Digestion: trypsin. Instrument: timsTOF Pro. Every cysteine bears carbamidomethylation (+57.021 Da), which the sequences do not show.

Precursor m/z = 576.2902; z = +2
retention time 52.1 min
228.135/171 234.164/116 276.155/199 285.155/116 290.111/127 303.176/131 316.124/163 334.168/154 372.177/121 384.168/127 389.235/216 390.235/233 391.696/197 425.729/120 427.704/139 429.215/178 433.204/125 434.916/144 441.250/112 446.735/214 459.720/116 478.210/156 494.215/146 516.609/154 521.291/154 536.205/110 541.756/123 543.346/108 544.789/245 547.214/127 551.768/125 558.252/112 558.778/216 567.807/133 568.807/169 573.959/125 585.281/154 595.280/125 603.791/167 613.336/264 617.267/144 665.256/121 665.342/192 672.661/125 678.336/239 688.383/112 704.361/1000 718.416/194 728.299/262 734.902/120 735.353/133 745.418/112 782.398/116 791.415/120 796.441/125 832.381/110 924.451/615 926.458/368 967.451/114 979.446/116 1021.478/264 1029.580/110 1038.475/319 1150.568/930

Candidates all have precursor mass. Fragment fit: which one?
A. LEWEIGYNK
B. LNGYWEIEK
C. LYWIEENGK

Selected: B, LNGYWEIEK. The matched b and y ions number 3 for A, 7 for B and 1 for C.

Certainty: very strong
Peak assignments: 704.361 [y5+], 924.451 [y7+], 1038.475 [y8+], 1021.478 [y8-NH3+], 389.235 [y3+], 276.155 [y2+], 429.215 [internal WEI], 228.135 [b2+], 617.267 [b5-NH3+], 372.177 [internal EIE], 285.155 [b3+], 558.252 [internal WEIE]